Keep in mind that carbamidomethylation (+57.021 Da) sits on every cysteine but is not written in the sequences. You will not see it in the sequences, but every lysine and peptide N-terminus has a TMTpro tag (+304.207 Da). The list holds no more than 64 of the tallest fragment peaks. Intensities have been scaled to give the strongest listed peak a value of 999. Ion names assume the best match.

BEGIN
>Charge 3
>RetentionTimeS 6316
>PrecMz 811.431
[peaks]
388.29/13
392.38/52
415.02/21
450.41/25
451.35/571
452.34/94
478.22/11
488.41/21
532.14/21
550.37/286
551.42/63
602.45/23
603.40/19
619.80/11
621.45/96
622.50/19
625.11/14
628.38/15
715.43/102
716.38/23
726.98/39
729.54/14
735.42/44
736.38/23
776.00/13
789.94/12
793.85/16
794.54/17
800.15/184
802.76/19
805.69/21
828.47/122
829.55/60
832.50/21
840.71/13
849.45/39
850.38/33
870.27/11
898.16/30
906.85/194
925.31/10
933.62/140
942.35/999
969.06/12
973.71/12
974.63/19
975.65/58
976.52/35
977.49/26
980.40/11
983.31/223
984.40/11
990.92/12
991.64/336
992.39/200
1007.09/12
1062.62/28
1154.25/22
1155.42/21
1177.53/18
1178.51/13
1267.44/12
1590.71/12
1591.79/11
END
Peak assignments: 942.35 (b14++) | 451.35 (y1) | 991.64 (b15++) | 550.37 (y2) | 906.85 (b13++ or y13-H2O++) | 828.47 (b5) | 715.43 (b4) | 621.45 (y3) | 452.34 (y1 iso1) | 551.42 (y2 iso1) | 829.55 (b5 iso1) | 975.65 (b6) | 392.38 (b1) | 735.42 (y4) | 849.45 (y5) | 726.98 (b10++) | 976.52 (b6 iso1) | 1062.62 (b7) | 602.45 (b3) | 716.38 (b4 iso1) | 736.38 (y4 iso1) | 832.50 (y5-NH3) | 805.69 (p-H2O+++) | 488.41 (b6++) | 622.50 (y3 iso1)
Interpretation: SPLIIFSDCDMNNAVK (high)
PTMs: only the fixed ones
Theoretical neutral mass: 2431.2736 Da
Organism: Homo sapiens
Measured neutral mass: 2431.271 Da
Order not fixed by the main ion series: P2-L3, D8-D10

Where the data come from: The material is from Homo sapiens. The study maps ERK-dependent protein and phosphosite changes in KRAS mutant pancreatic cancer cell lines treated with the selective ERK1/2 inhibitor SCH772984 or DMSO for 1 and 24 h. Each cell line forms one TMTpro 16-plex set (quadruplicates per condition and time), fractionated by high-pH reversed phase and analysed for global proteome and Fe-NTA/TiO2-enriched phosphoproteome. Digestion enzyme: trypsin. Instrument: Orbitrap Fusion Lumos; fragmentation: CID. Fragment masses are of low resolution, good to about 0.5 m/z.